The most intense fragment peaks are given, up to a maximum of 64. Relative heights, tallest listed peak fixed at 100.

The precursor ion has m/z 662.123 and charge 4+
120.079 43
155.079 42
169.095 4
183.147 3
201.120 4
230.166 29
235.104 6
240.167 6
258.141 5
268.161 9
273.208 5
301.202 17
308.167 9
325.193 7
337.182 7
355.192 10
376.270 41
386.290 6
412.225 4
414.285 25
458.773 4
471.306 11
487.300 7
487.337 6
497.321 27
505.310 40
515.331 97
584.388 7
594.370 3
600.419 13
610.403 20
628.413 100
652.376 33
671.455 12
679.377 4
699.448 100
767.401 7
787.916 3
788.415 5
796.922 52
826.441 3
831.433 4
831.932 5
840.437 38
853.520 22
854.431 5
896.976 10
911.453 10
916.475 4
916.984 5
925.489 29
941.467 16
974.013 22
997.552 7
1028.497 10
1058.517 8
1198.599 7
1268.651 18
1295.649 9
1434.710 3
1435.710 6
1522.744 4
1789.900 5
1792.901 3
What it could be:
- (tmt)-ALTLAPGLSPARPLFGSDFEK(tmt) (confidence 99%)
Modified residues: a TMT 6/10/11-plex tag on the N-terminus and a TMT 6/10/11-plex tag on K21
Molecular formula: C117[13C]8H199N27[15N]2O33
Calculated mass: 2644.4994 Da
Intensity explained: 88%
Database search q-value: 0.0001
Taxon: Mus musculus
Ions assigned: immonium F = 120.079, internal PG = 155.079, internal AP = 169.095, internal LS = 201.120, cleaved tag = 230.166, internal GLS = 258.141, internal PGL = 268.161, a1 = 273.208, b1 = 301.202, internal PAR = 325.193, internal PGLS = 355.192, y1 = 376.270, a2 = 386.290, internal SPAR = 412.225, b2 = 414.285, y2-H2O = 487.300, a3 = 487.337, b3-H2O = 497.321, y2 = 505.310, b3 = 515.331, a4 = 600.419, b4-H2O = 610.403, b4 = 628.413, y3 = 652.376, a5 = 671.455, b5 = 699.448, y4 = 767.401, y12-H2O++ = 787.916, y12-NH3++ = 788.415, y12++ = 796.922, y13-H2O++ = 831.433, y13-NH3++ = 831.932, y13++ = 840.437, b7 = 853.520, y5 = 854.431, y14++ = 896.976, y6 = 911.453, y15-H2O++ = 916.475, y15-H2O++ iso1 = 916.984, y15++ = 925.489, y16++ = 974.013, b18++ = 997.552, y7 = 1058.517, y9 = 1268.651

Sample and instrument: The biological material was derived from Mus musculus. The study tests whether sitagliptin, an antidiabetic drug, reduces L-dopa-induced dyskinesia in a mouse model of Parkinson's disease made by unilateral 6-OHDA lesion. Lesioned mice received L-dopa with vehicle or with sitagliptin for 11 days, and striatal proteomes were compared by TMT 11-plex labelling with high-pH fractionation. Sample conditions: run type: fraction series; material: striatum; mixed conditions: vehicle + L-dopa and sitagliptin + L-dopa; fraction: fraction 01. Peptides were produced with trypsin as the protease. Precursors were fragmented using HCD; instrument: Orbitrap Exploris 240.